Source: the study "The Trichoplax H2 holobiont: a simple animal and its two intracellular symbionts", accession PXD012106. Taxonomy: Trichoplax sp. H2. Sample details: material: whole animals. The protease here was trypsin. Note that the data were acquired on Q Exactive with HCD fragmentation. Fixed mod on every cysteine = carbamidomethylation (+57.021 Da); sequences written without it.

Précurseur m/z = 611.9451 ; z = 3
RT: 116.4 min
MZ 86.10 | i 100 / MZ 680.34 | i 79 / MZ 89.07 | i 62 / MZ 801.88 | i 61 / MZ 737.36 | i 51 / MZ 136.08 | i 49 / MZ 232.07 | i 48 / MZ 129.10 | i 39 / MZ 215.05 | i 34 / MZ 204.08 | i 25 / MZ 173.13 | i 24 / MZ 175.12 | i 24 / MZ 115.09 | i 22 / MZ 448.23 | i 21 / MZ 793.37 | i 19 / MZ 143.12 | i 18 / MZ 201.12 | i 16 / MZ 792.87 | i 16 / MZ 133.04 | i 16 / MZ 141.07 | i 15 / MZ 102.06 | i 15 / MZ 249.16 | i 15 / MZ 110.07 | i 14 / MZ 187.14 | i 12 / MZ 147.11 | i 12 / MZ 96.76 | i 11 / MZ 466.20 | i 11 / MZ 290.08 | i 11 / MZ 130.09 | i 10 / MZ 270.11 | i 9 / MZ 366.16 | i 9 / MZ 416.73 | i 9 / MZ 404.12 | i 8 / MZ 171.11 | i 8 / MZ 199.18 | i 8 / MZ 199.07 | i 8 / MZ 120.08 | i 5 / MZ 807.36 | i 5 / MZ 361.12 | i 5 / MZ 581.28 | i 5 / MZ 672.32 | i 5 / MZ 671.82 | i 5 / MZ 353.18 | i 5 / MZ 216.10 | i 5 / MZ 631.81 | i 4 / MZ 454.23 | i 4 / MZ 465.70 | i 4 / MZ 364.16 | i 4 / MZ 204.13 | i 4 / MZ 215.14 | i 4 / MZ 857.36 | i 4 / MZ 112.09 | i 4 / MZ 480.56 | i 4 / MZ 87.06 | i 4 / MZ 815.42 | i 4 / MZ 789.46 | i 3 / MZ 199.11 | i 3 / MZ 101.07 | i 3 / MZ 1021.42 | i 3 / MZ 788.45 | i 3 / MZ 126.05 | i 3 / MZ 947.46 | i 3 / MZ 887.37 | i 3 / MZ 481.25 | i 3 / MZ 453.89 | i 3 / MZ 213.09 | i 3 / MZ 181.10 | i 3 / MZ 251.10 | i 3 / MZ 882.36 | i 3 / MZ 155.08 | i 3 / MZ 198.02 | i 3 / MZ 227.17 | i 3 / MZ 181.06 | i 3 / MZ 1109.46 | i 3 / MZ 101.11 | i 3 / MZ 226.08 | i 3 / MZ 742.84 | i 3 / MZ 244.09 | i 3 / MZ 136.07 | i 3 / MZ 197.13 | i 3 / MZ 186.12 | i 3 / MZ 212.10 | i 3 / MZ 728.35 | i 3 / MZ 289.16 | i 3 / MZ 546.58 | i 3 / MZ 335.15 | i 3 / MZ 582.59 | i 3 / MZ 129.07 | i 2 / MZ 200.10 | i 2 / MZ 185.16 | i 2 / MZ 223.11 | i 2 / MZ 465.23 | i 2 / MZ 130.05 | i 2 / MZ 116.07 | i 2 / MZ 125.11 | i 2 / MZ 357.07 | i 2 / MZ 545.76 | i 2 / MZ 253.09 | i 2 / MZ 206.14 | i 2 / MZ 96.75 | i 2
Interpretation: ACENPTAEEIRDICR - confident
Mods: only the fixed ones
Formula: C72H120N24O28S2
Precursor mass error: -0.6 ppm
Backbone bonds with an ion: 10 of 14
Protein: Signal recognition particle 19 kDa protein (TRIADDRAFT_22815, B3RS35)
Order not shown by the fragments: A1-C2, A7-E8, I10-D12
Assignments: 175.12 is y1; 335.15 is y2; 448.23 is y3; 416.73 is y6++; 481.25 is y7++; 581.28 is y9++; 631.81 is y10++; 680.34 is y11++; 737.36 is y12++; 801.88 is y13++; 232.07 is b2; 361.12 is b3; 815.42 is y6-NH3; 671.82 is y11-NH3++; 728.35 is y12-H2O++; 792.87 is y13-H2O++; 793.37 is y13-NH3++; 204.08 is a2; 171.11 is int. PT-CO; 181.10 is int. PT-H2O; 199.11 is int. PT; 212.10 is int. NP; 216.10 is int. EN-CO; 226.08 is int. EN-H2O; 244.09 is int. EN; 290.08 is int. CE; 404.12 is int. CEN; 86.10 is imm L/I; 87.06 is imm N; 102.06 is imm E; 112.09 is imm R-NH3; 133.04 is imm C(cam); 672.32 is y11-NH3++ isotope